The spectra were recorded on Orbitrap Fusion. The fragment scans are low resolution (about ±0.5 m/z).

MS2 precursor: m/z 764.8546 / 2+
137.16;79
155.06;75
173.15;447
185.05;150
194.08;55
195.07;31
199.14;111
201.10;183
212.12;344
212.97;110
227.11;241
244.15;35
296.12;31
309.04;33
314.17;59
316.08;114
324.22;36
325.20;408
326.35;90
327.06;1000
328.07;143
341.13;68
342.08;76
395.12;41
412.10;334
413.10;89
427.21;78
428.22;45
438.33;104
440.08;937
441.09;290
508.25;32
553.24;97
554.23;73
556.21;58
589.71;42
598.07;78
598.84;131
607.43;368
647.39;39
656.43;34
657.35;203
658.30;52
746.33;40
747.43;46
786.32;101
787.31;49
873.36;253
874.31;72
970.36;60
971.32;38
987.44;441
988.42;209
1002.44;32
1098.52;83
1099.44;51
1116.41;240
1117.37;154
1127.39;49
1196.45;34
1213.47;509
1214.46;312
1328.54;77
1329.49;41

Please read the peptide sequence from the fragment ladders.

A neutral mass of 1527.695 Da follows from the precursor at m/z 764.8546 with charge 2+.

Reading from the C-terminal end, the y series starts at water plus a proton (19.018):
y ion 185.05: +166.03 = a gap that this step does not resolve
y ion 314.17: +129.12 = E
y ion 427.21: +113.04 = L/I
y ion 556.21: +129.00 = E
y ion 657.35: +101.14 = T
y ion 786.32: +128.97 = E
y ion 873.36: +87.04 = S
y ion 987.44: +114.08 = N
y ion 1116.41: +128.97 = E
y ion 1213.47: +97.06 = P
y ion 1328.54: +115.07 = D
MH+ minus the last y ion: 200.16 = a gap that fits A + E, or L/I + S, or T + V (order open)

From the N-terminus, the b series, with one proton (1.007) as its origin:
b2 201.10: +200.09 = a gap that fits A + E, or L/I + S, or T + V (order open)
b3 316.08: +114.98 = D
b4 413.10: +97.02 = P

That gives [200.09 Da]DPENSETELE[166.03 Da]; these steps do not settle the rest. Leu and Ile weigh the same, so both are written L.

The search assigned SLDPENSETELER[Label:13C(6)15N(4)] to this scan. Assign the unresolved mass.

200.09: SL, 200.116 by calculation
166.03: R[Label:13C(6)15N(4)], 166.109 by calculation
The peptide's calculated mass is 1527.693 Da.

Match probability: 99%
Fragment assignments: y1 (185.05); y2 (314.17); y3 (427.21); y4 (556.21); y5 (657.35); y6 (786.32); y7 (873.36); y8 (987.44); y9 (1116.41); y10 (1213.47); y10²⁺ (607.43); y11 (1328.54); b2 (201.10); b3 (316.08); b4 (413.10); y2-H2O (296.12); y8-NH3 (970.36); y9-H2O (1098.52); y10-NH3 (1196.45); b4-H2O (395.12); a2 (173.15); y5 iso1 (658.30); y6 iso1 (787.31); y7 iso1 (874.31); y8-NH3 iso1 (971.32); y8 iso1 (988.42); y9 iso1 (1117.37); y10 iso1 (1214.46); y11 iso1 (1329.49)